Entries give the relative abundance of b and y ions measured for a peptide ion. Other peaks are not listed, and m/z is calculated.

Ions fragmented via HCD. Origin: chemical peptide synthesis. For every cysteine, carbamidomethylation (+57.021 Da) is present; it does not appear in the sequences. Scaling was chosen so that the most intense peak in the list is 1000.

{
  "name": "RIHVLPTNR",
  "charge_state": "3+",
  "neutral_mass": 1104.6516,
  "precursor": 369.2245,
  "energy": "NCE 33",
  "mass_to_charge": [175.119, 204.129, 244.135, 253.664, 270.192, 289.162, 390.210, 407.251, 487.262, 506.320, 600.346, 619.404, 699.415],
  "height": [190, 130, 100, 40, 70, 40, 170, 1000, 900, 270, 130, 30, 20],
  "ann": ["y1", "b3^2", "y4^2", "b4^2", "b2", "y2", "y3", "b3", "y4", "b4", "y5", "b5", "y6"]
}

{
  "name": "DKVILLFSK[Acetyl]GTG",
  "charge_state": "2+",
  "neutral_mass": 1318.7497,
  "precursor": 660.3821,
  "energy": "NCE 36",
  "mass_to_charge": [177.087, 234.108, 244.129, 343.198, 404.214, 456.282, 491.246, 569.366, 638.314, 682.450, 751.398, 829.518, 916.550, 1086.656, 1143.677],
  "height": [520, 100, 720, 890, 300, 1000, 220, 790, 100, 500, 20, 270, 120, 20, 40],
  "ann": ["y2", "y3", "b2", "b3", "y4", "b4", "y5", "b5", "y6", "b6", "y7", "b7", "b8", "b9", "b10"]
}

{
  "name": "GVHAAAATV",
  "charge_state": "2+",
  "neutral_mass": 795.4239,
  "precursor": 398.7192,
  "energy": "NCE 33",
  "mass_to_charge": [110.071, 118.086, 157.097, 219.134, 254.137, 289.656, 294.156, 340.180, 361.208, 365.193, 370.208, 436.230, 507.267, 578.305, 679.352],
  "height": [300, 1000, 30, 600, 30, 20, 520, 30, 10, 540, 30, 620, 1000, 830, 180],
  "ann": ["imm. H", "y1", "b2", "y2", "b6^2", "b7^2", "b3", "b8^2", "y4", "b4", "y8^2", "b5", "b6", "b7", "b8"]
}